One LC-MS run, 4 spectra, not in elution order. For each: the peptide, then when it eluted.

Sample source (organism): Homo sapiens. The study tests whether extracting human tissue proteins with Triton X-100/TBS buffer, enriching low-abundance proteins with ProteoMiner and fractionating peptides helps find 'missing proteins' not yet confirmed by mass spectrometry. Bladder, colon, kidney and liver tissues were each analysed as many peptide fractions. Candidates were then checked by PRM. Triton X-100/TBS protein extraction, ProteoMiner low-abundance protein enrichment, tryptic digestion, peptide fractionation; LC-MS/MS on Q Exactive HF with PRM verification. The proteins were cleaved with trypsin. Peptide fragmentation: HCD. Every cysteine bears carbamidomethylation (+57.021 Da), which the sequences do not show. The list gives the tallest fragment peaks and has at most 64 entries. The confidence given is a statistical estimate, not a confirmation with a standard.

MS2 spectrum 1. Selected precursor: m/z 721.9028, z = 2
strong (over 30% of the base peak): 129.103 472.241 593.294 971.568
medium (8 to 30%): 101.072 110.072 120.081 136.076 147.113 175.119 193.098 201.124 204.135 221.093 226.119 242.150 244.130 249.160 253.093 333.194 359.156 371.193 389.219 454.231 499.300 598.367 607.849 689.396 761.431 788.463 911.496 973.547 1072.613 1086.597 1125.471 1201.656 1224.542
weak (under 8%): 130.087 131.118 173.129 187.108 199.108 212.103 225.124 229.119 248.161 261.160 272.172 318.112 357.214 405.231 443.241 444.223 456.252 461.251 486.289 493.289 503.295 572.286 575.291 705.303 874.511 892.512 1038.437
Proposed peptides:
  LDKDPIYVGGLPR [0.99]
Assignments: 971.568 is y9, 472.241 is b4, 136.076 is imm. Y, 1086.597 is y10, 761.431 is y7, 175.119 is y1, 499.300 is y5, 598.367 is y6, 201.124 is a2, 454.231 is b4-H2O, 359.156 is internal DKD, 607.849 is y11++, 272.172 is y2, 486.289 is y9++, 874.511 is y8, 229.119 is b2, 357.214 is b3
tR = 52.0 min

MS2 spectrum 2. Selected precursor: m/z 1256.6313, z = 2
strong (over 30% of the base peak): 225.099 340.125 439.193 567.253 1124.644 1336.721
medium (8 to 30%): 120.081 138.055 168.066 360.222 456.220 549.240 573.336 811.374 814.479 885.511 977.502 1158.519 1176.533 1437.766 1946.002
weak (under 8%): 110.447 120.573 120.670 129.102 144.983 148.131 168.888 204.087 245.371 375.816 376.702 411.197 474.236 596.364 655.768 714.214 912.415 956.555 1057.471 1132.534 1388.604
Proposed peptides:
  SHDVQPFTYTPDPAAAGALNVNVK [0.99]
Assignments: 567.253 is b5, 1124.644 is y12, 340.125 is b3, 225.099 is b2, 439.193 is b4, 1336.721 is y14, 1946.002 is y19, 1437.766 is y15, 1176.533 is b10, 360.222 is y3, 549.240 is b5-H2O, 814.479 is y8, 1158.519 is b10-H2O, 573.336 is y5, 885.511 is y9, 120.081 is imm. F, 811.374 is b7, 1057.471 is b9-H2O, 129.102 is y1-H2O, 956.555 is y10, 1388.604 is b12, 912.415 is b8, 474.236 is internal QPFT, 411.197 is a4
tR = 66.4 min

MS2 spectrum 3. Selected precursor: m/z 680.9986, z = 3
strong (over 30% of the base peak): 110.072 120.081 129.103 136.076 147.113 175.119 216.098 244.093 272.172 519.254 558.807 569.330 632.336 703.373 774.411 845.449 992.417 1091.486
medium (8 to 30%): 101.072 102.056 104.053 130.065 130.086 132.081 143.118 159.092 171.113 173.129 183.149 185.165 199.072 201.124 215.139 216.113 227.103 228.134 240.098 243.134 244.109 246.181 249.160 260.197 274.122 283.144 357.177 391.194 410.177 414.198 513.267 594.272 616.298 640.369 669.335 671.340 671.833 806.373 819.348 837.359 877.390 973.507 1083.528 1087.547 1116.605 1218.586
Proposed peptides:
  NEIGVFYMNQAAALQSER [0.99]
Assignments: 120.081 is imm. F, 136.076 is imm. Y, 774.411 is y7, 244.093 is b2, 845.449 is y8, 703.373 is y6, 175.119 is y1, 632.336 is y5, 519.254 is y4, 216.098 is a2, 101.072 is imm. Q, 104.053 is imm. M, 1087.547 is y10, 391.194 is y3, 102.056 is imm. E, 357.177 is b3, 973.507 is y9, 513.267 is b5, 806.373 is b7-NH3, 143.118 is internal IG-CO, 171.113 is internal IG, 215.139 is internal EI-CO, 1218.586 is y11, 243.134 is internal EI, 414.198 is b4
tR = 77.8 min

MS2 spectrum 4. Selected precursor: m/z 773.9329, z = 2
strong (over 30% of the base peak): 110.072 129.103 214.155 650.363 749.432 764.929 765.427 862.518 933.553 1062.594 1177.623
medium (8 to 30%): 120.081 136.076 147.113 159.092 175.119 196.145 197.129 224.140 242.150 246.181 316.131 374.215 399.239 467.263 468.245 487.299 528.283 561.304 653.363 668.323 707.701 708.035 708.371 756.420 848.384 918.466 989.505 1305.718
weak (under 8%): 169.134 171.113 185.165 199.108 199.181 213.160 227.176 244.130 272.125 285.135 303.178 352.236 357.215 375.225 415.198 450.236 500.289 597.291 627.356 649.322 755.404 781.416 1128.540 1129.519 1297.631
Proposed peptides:
  QLKDEAIVYLAQR [0.99]
Assignments: 765.427 is parent-NH3++, 764.929 is parent-H2O++, 1177.623 is y10, 749.432 is y6, 933.553 is y8, 650.363 is y5, 862.518 is y7, 1062.594 is y9, 214.155 is a2, 1305.718 is y11, 653.363 is y11++, 175.119 is y1, 224.140 is b2-H2O, 374.215 is y3, 468.245 is b4-NH3, 487.299 is y4, 242.150 is b2, 467.263 is b4-H2O, 136.076 is imm. Y, 668.323 is b6-NH3, 213.160 is internal IV, 597.291 is b5-NH3, 781.416 is b7-NH3, 352.236 is b3-H2O, 303.178 is y2, 244.130 is internal KD, 357.215 is internal LKD, 185.165 is internal IV-CO
tR = 57.9 min